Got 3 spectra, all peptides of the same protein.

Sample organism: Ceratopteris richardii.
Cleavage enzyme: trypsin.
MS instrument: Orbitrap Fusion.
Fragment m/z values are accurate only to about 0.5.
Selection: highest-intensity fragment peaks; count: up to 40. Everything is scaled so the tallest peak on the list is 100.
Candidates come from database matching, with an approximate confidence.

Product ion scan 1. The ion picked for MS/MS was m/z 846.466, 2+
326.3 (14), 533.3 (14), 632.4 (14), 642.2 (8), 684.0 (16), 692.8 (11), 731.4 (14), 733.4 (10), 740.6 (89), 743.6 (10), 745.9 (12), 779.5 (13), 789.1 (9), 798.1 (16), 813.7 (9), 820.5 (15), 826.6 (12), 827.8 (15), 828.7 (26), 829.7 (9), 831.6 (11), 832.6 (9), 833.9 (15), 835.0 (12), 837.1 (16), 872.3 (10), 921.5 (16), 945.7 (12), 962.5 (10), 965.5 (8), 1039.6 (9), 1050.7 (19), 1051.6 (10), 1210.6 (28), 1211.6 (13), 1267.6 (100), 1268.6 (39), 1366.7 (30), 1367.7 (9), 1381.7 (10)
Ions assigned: 533.3 y5; 632.4 y6; 733.4 y7; 820.5 y8; 921.5 y9; 1050.7 y10; 1210.6 y11; 1267.6 y12; 1366.7 y13; 684.0 y13^2+; 740.6 y14^2+; 326.3 b3; 1051.6 y10 13C; 1211.6 y11 13C; 1268.6 y12 13C; 1367.7 y13 13C
Interpretation: LVLVGC[Carbamidomethyl]ETSTVLSSVK
Estimated confidence: 0.99

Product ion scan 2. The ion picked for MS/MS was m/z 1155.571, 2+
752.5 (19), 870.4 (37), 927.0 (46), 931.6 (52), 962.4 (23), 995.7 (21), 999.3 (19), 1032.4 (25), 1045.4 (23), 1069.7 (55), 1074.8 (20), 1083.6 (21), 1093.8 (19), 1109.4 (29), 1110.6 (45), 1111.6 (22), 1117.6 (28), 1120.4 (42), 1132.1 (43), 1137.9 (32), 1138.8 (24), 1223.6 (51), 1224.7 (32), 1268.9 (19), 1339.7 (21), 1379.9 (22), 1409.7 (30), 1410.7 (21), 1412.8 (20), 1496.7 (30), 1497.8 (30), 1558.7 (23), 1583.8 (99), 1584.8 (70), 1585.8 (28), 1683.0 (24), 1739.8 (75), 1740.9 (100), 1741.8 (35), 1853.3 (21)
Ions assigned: 752.5 y6; 995.7 y8; 1110.6 y9; 1223.6 y10; 1409.7 y12; 1496.7 y13; 1583.8 y14; 1683.0 y15; 1739.8 y16; 870.4 y16^2+; 927.0 y17^2+; 962.4 y18^2+; 1069.7 y20^2+; 1558.7 b16; 1111.6 y9 13C; 1224.7 y10 13C; 1410.7 y12 13C; 1497.8 y13 13C; 1584.8 y14 13C; 1740.9 y16 13C
Interpretation: GDTLAIGVSSADLDKDEETVFK
Estimated confidence: 0.99

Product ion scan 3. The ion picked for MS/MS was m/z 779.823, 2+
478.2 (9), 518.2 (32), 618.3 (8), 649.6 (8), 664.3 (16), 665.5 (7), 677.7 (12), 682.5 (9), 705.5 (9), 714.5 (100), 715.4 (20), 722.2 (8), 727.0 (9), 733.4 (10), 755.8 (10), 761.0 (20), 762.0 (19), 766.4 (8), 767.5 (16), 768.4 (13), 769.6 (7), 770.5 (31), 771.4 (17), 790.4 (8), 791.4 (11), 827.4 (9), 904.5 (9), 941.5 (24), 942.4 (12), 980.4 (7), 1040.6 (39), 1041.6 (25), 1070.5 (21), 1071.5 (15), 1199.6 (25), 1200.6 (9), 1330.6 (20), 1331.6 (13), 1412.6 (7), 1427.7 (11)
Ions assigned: 478.2 y4; 664.3 y5; 827.4 y6; 941.5 y7; 1070.5 y8; 1199.6 y9; 1330.6 y10; 1427.7 y11; 714.5 y11^2+; 618.3 b5; 1412.6 b11; 705.5 y11-H2O^2+; 770.5 p-H2O^2+; 665.5 y5 13C; 942.4 y7 13C; 1071.5 y8 13C; 1200.6 y9 13C; 1331.6 y10 13C
Interpretation: MPMEENYWEAMK
Estimated confidence: 0.99

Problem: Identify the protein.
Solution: Cytosol aminopeptidase domain-containing protein (KP509_25G052500, A0A8T2RS95).

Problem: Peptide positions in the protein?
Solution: GDTLAIGVSSADLDKDEETVFK (32-53), LVLVGCETSTVLSSVK (97-112), MPMEENYWEAMK (443-454).

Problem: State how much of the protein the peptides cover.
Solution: Of the 522 residues in the protein, the peptides cover 50, or 10%.